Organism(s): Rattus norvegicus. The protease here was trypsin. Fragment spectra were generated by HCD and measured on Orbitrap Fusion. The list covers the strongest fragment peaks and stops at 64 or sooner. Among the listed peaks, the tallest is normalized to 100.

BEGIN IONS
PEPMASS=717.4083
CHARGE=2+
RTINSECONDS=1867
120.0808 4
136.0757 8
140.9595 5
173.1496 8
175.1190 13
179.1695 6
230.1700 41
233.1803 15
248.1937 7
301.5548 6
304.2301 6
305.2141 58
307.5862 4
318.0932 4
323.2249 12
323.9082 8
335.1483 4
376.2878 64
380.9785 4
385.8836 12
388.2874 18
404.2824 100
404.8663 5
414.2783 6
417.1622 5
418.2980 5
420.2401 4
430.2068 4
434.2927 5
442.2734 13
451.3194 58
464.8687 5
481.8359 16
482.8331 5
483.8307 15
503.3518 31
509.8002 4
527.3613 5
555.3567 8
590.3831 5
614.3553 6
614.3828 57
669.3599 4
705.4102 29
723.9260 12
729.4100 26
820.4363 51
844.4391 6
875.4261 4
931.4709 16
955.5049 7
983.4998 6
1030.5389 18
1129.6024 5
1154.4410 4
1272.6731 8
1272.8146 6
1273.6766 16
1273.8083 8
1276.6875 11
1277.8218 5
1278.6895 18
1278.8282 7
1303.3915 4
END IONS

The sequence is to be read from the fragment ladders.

Charge 2+ and m/z 717.4083 put the neutral mass of the precursor at 1432.802 Da.

We read the y series from the C-terminus, starting from water plus a proton (19.018):
y1 451.3194: +432.3016 = K(+304.21)
y2 614.3828: +163.0634 = Y
y3 729.4100: +115.0272 = D
y4 844.4391: +115.0291 = D
y5 931.4709: +87.0318 = S
y6 1030.5389: +99.0680 = V
End of the y ladder to MH+: 403.27 = V with the terminal +304.21

b series (read from the N-terminus; start 1.007, a proton):
b1 404.2824: +403.2751 = V with the terminal +304.21
b2 503.3518: +99.0694 = V
b3 590.3831: +87.0313 = S
b4 705.4102: +115.0271 = D
b5 820.4363: +115.0261 = D
b6 983.4998: +163.0635 = Y
Last b ion to MH+ minus water: 432.30 = K(+304.21)

The match is (+304.21)-VVSDDYK(+304.21) (calculated mass 1432.806 Da).

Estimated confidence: high
Matched peaks: 136.0757 (Imm-Y), 305.2141 (intact tag), 318.0932 (int(SDD)), 376.2878 (a1), 404.2824 (b1), 417.1622 (int(VSDD)), 434.2927 (y1-NH3), 451.3194 (y1), 503.3518 (b2), 590.3831 (b3), 614.3828 (y2), 705.4102 (b4), 729.4100 (y3), 820.4363 (b5), 844.4391 (y4), 931.4709 (y5), 955.5049 (a6), 983.4998 (b6), 1030.5389 (y6)